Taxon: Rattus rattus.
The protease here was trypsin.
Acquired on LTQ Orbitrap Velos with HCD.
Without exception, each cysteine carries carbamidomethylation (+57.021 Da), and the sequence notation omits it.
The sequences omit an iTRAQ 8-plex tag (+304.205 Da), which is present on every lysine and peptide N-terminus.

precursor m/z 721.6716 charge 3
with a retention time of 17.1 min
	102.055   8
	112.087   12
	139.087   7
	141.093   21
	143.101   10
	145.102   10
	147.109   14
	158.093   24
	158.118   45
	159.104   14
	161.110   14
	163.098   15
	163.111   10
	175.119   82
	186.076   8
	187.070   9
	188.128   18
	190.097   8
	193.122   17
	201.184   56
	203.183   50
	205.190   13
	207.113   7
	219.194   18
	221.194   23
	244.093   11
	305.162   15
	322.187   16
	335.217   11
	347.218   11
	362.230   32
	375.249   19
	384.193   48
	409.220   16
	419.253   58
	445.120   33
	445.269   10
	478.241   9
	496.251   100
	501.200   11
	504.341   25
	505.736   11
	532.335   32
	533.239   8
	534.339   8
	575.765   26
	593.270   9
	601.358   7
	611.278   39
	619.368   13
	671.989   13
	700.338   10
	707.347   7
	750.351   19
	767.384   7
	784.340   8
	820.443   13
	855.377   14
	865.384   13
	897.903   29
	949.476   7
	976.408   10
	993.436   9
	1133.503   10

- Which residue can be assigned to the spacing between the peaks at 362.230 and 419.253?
  The step is 57.023; glycine (G) has residue mass 57.021 and matches it.

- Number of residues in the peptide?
  18 residues in total.

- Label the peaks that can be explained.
  y4 496.251 | y1 175.119 | b2 419.253 | y6^2 384.193 | y5 611.278 | b3 532.335 | b1 362.230 | a3 504.341 | y1-NH3 158.093 | y6-NH3 750.351 | y3 409.220 | y2 322.187 | y2-NH3 305.162 | b7 820.443 | y7-NH3 865.384 | b4 619.368 | imm(R-NH3) 112.087 | y8^2 505.736 | QD internal 244.093 | prec-CH4SO^3 700.338 | y4-H2O 478.241 | GE internal 187.070 | y8-NH3 993.436 | y5-H2O 593.270 | imm(E) 102.055 | b8 949.476 | y6 767.384 | b4-H2O 601.358

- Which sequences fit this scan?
  GGISSGGEGM(+15.99)QDRDSSFR (confident)

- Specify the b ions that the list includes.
  b1, b2, b3, b4, b7 and b8.